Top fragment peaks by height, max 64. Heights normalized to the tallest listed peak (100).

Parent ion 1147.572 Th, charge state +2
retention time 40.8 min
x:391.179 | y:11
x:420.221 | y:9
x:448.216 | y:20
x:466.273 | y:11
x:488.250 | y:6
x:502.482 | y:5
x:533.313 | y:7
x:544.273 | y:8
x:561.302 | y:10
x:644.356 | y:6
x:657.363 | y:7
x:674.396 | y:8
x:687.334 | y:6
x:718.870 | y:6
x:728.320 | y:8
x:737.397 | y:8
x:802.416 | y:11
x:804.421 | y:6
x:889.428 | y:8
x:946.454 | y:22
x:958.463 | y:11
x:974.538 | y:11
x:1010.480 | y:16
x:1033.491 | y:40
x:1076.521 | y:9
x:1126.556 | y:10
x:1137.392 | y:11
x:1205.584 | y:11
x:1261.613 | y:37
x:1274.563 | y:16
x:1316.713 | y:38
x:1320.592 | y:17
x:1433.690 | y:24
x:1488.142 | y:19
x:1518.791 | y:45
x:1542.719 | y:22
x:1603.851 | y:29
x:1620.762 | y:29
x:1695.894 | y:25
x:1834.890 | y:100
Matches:
  AVNYLLSNVDKVSDWNESLQ (0.90)
Modifications: none | Elemental formula: C101H156N26O35 | Calculated monoisotopic mass: 2293.1226 Da | Intensity explained: 30% | Bond coverage: 7 of 19 | Measured neutral mass: 2293.129 Da | Specificity: one end was not made by the enzyme | Order not fixed by the main ion series: A1-Y4, S7-V9, K11-V12, S13-D14, W15-Q20
Ion assignments: b4 = 448.216, a5 = 533.313, b5-NH3 = 544.273, b5 = 561.302, b6-NH3 = 657.363, b6 = 674.396, b9 = 974.538, y10 = 1205.584, b12 = 1316.713, y11 = 1320.592, b14 = 1518.791, y14 = 1620.762

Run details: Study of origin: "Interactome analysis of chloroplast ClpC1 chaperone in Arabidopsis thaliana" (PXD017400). In terms of species, the sample is from Arabidopsis thaliana. The protease here was trypsin. The experiment used Q Exactive as its mass spectrometer.